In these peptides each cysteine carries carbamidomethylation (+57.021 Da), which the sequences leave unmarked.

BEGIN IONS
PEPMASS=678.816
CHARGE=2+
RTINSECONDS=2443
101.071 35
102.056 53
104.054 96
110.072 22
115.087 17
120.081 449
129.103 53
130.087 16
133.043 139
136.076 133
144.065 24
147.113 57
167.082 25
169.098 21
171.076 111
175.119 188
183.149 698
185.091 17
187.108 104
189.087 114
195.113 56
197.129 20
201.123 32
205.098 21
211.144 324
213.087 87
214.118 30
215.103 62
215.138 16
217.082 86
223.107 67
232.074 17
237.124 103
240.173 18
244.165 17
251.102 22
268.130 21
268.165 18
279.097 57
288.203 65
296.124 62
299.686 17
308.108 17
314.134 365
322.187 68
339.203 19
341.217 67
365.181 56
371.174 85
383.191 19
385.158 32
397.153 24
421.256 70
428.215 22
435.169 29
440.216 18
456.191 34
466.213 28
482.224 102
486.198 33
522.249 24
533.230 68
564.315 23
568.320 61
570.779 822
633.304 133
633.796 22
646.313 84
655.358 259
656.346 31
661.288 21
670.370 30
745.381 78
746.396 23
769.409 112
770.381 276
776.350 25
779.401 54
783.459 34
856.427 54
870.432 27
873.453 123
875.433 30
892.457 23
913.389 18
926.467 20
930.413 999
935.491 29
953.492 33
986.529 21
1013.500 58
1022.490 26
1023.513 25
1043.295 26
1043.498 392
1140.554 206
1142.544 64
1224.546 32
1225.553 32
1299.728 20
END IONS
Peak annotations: y1 (175.119), y2 (322.187), y3 (421.256), y4 (568.320), y5 (655.358), y6 (770.381), y7 (930.413), y8 (1043.498), y8²⁺ (522.249), y9 (1140.554), y9²⁺ (570.779), b2 (217.082), b3 (314.134), y7-NH3 (913.389), b3-H2O (296.124), a2 (189.087), PL-CO internal (183.149), PL internal (211.144), PLC internal (371.174), PLCD internal (486.198), imm. F (120.081), imm. C(cam) (133.043)
Sequences that fit:
  N[Deamidated]TPLCDSFVFR (confidence 99%)
Modified residues: deamidation on N1; Calculated monoisotopic mass: 1355.6180 Da; Share of listed intensity explained: 63%; Backbone bonds with an ion: 9 of 10; Species: Homo sapiens; Measured neutral mass: 1355.617 Da; Residues whose order the peaks leave open: N1-T2

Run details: Sample source (organism): Homo sapiens. Conditions of this sample: run type: fraction series; strain: Hep3B; material: cells; health: hepatocellular carcinoma; method: Q Exactive, data-dependent LC-MS/MS; fraction: fraction 6. The technique used to fragment the peptides was HCD.